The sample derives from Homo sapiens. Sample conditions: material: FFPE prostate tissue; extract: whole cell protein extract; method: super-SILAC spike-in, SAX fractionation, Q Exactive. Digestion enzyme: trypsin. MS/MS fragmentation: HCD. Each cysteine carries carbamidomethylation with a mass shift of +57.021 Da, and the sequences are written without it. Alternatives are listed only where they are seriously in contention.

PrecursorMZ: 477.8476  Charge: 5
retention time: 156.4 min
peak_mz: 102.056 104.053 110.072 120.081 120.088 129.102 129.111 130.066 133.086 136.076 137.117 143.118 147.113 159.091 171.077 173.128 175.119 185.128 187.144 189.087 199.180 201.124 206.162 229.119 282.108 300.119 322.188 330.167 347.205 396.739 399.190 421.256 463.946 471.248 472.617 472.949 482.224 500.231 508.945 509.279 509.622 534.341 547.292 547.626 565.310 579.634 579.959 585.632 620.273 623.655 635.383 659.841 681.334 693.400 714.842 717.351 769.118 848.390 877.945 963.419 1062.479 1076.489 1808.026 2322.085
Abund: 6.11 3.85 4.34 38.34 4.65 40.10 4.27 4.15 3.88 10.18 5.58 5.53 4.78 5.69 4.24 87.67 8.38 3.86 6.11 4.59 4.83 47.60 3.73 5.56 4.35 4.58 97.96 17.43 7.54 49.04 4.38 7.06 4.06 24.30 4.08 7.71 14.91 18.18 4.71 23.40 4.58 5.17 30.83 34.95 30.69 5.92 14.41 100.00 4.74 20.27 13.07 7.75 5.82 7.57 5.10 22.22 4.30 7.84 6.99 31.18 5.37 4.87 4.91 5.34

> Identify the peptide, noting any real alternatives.
SIESTLDDLFRNSDVKKDFR (prob. 0.99)

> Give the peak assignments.
y1 at 175.119 | y2 at 322.188 | y4 at 565.310 | y5 at 693.400 | y5(2+) at 347.205 | y6(2+) at 396.739 | y11(3+) at 471.248 | y12(3+) at 508.945 | y13(3+) at 547.292 | y14(2+) at 877.945 | y14(3+) at 585.632 | b2 at 201.124 | b3 at 330.167 | b4-18 at 399.190 | b5-18 at 500.231 | a2 at 173.128 | ST-18 internal at 171.077 | ST internal at 189.087 | LD internal at 229.119 | E immonium at 102.056 | F immonium at 120.081 | y13(3+) M+1 at 547.626

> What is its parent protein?
Agrin (AGRN, O00468), residues 1168 to 1187.

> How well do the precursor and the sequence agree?
The theoretical value, m/z 477.8467, yields a relative error of +1.8 ppm.